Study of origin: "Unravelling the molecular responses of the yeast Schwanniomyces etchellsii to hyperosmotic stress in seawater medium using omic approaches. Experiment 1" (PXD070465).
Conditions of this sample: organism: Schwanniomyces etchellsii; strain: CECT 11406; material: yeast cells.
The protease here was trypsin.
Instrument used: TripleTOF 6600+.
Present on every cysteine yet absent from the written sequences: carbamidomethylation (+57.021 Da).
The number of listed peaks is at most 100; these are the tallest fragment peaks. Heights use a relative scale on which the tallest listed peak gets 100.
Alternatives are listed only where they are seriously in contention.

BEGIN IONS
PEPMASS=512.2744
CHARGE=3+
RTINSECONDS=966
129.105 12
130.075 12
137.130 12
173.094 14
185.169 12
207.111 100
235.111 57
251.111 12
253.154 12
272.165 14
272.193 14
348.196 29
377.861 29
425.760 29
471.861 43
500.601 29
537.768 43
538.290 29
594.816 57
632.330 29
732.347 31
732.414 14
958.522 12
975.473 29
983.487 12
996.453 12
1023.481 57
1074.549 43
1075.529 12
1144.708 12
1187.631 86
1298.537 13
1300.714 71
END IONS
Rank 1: SFLLVDKPQSEGSK
ID confidence: 0.90
Elemental formula: C68H111N17O23
Mass error: -1.6 ppm
Explained intensity: 49%
Bond coverage: 5 of 13
Precursor neutral mass: 1533.801 Da
Peak assignments: {"a2": 207.111, "b2": 235.111, "b3": 348.196, "y10++": 537.768, "y7": 732.347, "y9": 975.473, "y10": 1074.549, "y11": 1187.631, "y12": 1300.714}